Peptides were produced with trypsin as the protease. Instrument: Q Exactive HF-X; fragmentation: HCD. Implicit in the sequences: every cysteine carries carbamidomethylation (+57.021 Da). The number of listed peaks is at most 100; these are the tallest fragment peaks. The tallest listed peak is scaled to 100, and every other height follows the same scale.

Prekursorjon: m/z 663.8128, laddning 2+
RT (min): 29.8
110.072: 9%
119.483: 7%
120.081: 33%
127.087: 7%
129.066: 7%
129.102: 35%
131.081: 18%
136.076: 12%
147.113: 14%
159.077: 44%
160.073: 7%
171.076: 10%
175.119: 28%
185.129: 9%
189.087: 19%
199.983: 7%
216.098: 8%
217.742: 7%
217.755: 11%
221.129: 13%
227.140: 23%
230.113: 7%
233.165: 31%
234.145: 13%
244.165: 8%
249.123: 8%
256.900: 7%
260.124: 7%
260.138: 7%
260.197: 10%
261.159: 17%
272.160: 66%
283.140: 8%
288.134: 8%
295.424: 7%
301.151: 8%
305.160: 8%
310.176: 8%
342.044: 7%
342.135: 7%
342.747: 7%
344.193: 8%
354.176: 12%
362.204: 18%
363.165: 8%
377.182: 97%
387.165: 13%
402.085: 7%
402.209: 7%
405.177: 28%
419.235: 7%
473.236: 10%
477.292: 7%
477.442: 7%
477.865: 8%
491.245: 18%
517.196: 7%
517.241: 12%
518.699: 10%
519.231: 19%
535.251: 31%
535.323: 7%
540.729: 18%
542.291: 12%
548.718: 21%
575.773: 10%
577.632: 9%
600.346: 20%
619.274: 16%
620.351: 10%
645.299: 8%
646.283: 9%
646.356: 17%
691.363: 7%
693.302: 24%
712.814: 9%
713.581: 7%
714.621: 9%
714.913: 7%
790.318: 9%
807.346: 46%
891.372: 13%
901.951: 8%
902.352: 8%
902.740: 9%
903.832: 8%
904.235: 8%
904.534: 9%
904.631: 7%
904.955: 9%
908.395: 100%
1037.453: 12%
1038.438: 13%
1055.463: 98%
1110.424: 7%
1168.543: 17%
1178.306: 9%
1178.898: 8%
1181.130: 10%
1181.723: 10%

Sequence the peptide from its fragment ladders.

In neutral form, the 2+ precursor at m/z 663.8128 has a mass of 1325.611 Da.

In the y series, reading runs from the C-terminus and begins at water plus a proton (19.018):
y1 147.113: +128.095 = K
y2 234.145: +87.032 = S
y3 362.204: +128.059 = Q
y4 491.245: +129.041 = E
y6 693.302: +202.057 = a gap, perhaps D + S
y7 807.346: +114.044 = N
y8 908.395: +101.049 = T
y9 1055.463: +147.068 = F
y10 1168.543: +113.080 = L/I
Beyond the last y ion, up to the whole peptide (MH+): 158.08 = a gap, perhaps A + S, or G + T

b-ion series, N-terminus onward, starting at 1.007 (a proton):
b2 159.077: +158.070 = a gap, perhaps A + S, or G + T
b3 272.160: +113.083 = L/I

Result: [gap 158.070]LFTN[gap 202.057]EQSK, incomplete where a mass is shown. Leu and Ile weigh the same, so both are written L.

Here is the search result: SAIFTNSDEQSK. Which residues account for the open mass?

Gap 158.070 -> SA (158.069)
Gap 202.057 -> SD (202.059)
Peptide mass: 1325.610 Da (calculated).

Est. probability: 0.99
Fragment annotation:
y1: 147.113
y2: 234.145
y3: 362.204
y4: 491.245
y6: 693.302
y7: 807.346
y8: 908.395
y9: 1055.463
y10: 1168.543
b2: 159.077
b3: 272.160
y1-H2O: 129.102
y3-H2O: 344.193
y4-H2O: 473.236
y7-NH3: 790.318
y8-NH3: 891.372
y9-H2O: 1037.453
y9-NH3: 1038.438
y9-H2O++: 519.231
y10-H2O++: 575.773
a2: 131.081
a3: 244.165
int(AI): 185.129
int(TN): 216.098
int(FT-CO): 221.129
int(IF-CO): 233.165
int(FT): 249.123
int(IF): 261.159
int(FTN): 363.165
F immonium: 120.081